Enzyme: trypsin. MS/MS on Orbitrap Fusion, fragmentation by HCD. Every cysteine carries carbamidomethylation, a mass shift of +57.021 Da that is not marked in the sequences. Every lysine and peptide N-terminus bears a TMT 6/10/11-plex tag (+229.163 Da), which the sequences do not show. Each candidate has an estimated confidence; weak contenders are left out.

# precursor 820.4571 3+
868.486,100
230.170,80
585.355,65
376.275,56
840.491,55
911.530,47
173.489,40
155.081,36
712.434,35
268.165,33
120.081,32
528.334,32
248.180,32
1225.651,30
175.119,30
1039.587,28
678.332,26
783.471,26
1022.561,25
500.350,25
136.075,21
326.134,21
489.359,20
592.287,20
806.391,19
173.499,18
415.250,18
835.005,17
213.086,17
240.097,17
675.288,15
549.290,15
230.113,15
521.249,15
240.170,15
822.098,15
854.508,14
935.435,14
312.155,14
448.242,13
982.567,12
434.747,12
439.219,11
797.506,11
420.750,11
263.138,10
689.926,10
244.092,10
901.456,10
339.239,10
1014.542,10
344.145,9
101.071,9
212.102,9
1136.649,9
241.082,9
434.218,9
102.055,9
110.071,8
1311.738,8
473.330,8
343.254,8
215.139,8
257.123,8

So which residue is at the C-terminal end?
R = arginine.

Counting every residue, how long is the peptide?
24 amino acid residues.

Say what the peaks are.
175.12 y1, 500.35 y4, 712.43 y6, 783.47 y7, 854.51 y8, 911.53 y9, 982.57 y10, 1039.59 y11, 1225.65 y13, 415.25 b3, 528.33 b4, 585.36 b5, 868.49 b7, 1022.56 b9, 1014.54 y21-NH3^2, 840.49 a7, 244.09 int(GEG), 257.12 int(GAGA), 268.17 int(LGP), 312.16 int(PDV), 102.06 immonium E, 230.17 whole tag

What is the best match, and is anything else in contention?
  GAGLGPWPGLVGEGAGAAPDVILR	very high

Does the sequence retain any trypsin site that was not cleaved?
No.

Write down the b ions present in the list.
b3, b4, b5, b7 and b9.